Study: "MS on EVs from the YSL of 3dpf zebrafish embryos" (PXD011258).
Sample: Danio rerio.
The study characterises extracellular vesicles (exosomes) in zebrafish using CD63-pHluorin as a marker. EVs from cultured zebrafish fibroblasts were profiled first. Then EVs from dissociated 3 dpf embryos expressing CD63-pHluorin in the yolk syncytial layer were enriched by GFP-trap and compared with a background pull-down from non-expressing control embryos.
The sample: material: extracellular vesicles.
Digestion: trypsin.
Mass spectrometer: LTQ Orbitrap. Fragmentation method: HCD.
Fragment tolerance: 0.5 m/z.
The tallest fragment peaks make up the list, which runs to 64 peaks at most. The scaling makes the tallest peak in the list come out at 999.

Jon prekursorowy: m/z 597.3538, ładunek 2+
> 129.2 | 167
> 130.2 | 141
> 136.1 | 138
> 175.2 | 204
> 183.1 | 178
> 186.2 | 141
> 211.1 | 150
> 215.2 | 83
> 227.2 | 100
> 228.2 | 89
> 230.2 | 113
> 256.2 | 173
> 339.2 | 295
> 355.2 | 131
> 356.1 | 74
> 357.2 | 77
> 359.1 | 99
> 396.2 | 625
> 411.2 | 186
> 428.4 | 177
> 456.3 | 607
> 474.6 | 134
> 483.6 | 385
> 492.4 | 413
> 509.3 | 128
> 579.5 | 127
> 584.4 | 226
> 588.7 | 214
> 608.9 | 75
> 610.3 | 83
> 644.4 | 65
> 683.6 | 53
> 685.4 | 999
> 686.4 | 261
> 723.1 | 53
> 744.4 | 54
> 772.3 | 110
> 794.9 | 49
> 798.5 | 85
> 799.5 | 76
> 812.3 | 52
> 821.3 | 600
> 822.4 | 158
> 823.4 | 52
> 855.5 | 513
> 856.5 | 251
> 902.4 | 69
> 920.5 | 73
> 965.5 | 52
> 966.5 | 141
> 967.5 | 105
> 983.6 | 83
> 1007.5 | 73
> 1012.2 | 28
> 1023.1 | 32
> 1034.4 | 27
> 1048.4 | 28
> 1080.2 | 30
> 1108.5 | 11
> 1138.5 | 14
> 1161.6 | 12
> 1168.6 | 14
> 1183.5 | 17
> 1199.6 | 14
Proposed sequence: KGPLIPLDGQR - 98%
Mods: none
Chemical formula: C53H92N16O15
Monoisotopic mass: 1192.6928 Da
Intensity explained: 35%
Bonds covered: 5 of 10
Protein's organism: Danio rerio
Precursor neutral mass: 1192.693 Da
Marked peaks: 175.2 (y1 +R), 685.4 (y6), 798.5 (y7 +I), 456.3 (y8^2 +L), 186.2 (b2 +KG), 396.2 (b4 +PL), 509.3 (b5 +I), 492.4 (b5-NH3), 686.4 (y6 iso1)